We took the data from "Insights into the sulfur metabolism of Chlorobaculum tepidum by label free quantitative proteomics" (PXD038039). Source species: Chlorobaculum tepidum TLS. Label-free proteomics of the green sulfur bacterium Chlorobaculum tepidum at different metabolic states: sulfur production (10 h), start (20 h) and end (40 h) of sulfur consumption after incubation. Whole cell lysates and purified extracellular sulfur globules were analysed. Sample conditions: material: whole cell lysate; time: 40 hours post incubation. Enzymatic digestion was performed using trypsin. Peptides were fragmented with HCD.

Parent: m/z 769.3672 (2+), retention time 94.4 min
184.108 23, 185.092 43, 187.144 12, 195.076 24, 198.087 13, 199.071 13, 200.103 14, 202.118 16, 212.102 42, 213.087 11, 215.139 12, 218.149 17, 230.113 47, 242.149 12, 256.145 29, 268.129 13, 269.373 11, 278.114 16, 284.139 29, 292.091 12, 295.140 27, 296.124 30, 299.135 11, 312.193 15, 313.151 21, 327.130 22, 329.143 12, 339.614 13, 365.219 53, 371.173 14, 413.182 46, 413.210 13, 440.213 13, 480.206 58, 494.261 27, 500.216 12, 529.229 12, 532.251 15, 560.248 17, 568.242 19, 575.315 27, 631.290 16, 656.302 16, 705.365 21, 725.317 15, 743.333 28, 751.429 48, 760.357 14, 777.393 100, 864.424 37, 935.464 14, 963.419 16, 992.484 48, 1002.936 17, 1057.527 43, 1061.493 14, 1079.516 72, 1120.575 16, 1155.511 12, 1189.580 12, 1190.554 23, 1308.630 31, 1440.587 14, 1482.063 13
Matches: {"QTTQSGASPWEFAK": 0.99}
PTMs: none
Elemental formula: C68H100N18O23
Precursor error: -0.7 ppm
Intensity explained: 55%
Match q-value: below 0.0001
Protein match: CRISPR-associated protein, CT1975 family (CT1975, Q8KB23)
Position in protein: 255-268
Organism: Chlorobaculum tepidum
Stretches of unproven order: Q1-T2, T3-Q4, P9-W10, A13-K14
Assignments: 218.149 = y(2) +AK; 365.219 = y(3) +F; 494.261 = y(4) +E; 777.393 = y(6) +PW; 864.424 = y(7) +S; 935.464 = y(8) +A; 992.484 = y(9) +G; 1079.516 = y(10) +S; 1308.630 = y(12) +TQ; 230.113 = b(2) +QT; 1190.554 = y(11)-NH3; 212.102 = b(2)-H2O; 213.087 = b(2)-NH3; 313.151 = b(3)-H2O; 529.229 = b(5)-NH3; 656.302 = b(7)-H2O; 743.333 = b(8)-H2O; 1155.511 = b(11)-H2O; 202.118 = a(2); 760.357 = precursor-H2O(2+); 185.092 = int(SP); 256.145 = int(PW-CO); 284.139 = int(PW); 371.173 = int(SPW); 413.182 = int(PWE); 500.216 = int(SPWE); 560.248 = int(PWEF); 631.290 = int(PWEFA)